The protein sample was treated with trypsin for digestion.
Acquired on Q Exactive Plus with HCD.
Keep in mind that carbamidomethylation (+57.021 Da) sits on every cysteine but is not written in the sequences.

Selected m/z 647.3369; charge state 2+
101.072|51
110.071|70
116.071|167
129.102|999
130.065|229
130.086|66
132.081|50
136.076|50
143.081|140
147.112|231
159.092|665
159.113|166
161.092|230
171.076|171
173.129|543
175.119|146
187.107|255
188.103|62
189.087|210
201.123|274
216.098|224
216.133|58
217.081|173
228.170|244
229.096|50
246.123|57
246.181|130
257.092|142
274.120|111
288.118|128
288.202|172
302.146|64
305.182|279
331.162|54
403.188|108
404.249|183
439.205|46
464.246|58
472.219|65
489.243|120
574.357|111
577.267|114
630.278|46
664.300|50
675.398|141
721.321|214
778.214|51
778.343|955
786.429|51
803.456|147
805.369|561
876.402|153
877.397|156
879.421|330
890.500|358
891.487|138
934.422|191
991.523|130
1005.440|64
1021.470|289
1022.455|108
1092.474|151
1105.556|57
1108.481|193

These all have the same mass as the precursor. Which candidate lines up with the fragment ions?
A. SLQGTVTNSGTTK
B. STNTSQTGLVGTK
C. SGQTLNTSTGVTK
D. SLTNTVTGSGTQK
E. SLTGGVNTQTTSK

STNTSQTGLVGTK, listed as B.

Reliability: firm, 99%
Peak identities:
m/z 101.072: imm. Q
m/z 129.102: y1-H2O+
m/z 130.086: y1-NH3+
m/z 147.112: y1+
m/z 161.092: a2+
m/z 171.076: b2-H2O+
m/z 189.087: b2+
m/z 305.182: y3+
m/z 404.249: y4+
m/z 574.357: y6+
m/z 675.398: y7+
m/z 786.429: y8-NH3+
m/z 803.456: y8+
m/z 890.500: y9+
m/z 991.523: y10+